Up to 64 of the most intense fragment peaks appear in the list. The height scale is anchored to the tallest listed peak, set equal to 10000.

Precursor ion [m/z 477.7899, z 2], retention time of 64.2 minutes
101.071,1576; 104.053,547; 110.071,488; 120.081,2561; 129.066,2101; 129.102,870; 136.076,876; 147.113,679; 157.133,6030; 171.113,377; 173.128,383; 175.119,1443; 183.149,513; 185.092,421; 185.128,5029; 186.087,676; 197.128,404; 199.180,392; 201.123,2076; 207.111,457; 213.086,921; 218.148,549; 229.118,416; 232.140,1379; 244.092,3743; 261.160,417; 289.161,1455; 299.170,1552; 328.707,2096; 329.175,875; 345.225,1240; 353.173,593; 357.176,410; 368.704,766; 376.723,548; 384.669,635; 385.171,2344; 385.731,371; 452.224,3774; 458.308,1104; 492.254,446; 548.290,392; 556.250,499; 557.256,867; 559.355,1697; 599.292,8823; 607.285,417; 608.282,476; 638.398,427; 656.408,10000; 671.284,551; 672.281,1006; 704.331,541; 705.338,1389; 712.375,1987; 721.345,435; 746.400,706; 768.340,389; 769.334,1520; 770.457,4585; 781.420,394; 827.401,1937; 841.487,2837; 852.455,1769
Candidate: IANPTILGR
Certainty: high, 99%
Calculated monoisotopic mass: 953.5658 Da
Precursor error: -0.6 ppm
Matched intensity: 43%
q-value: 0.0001
Order not shown by the fragments: none
Matched peaks: 157.133 (a2), 171.113 (internal LG), 175.119 (y1), 185.128 (b2), 186.087 (internal AN), 232.140 (y2), 299.170 (b3), 328.707 (y6^2), 345.225 (y3), 376.723 (y7-H2O^2), 385.731 (y7^2), 458.308 (y4), 559.355 (y5), 638.398 (y6-H2O), 656.408 (y6), 770.457 (y7), 841.487 (y8)
Looks chimeric with: GADIFYGGR/2 at m/z 478.23, with 129.066 (b2), 244.092 (b3), 289.161 (y3), 357.176 (b4), 452.224 (y4), 599.292 (y5), 712.375 (y6), 827.401 (y7)

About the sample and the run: Protease for the digest: trypsin. Acquisition: HCD on Orbitrap Exploris 480.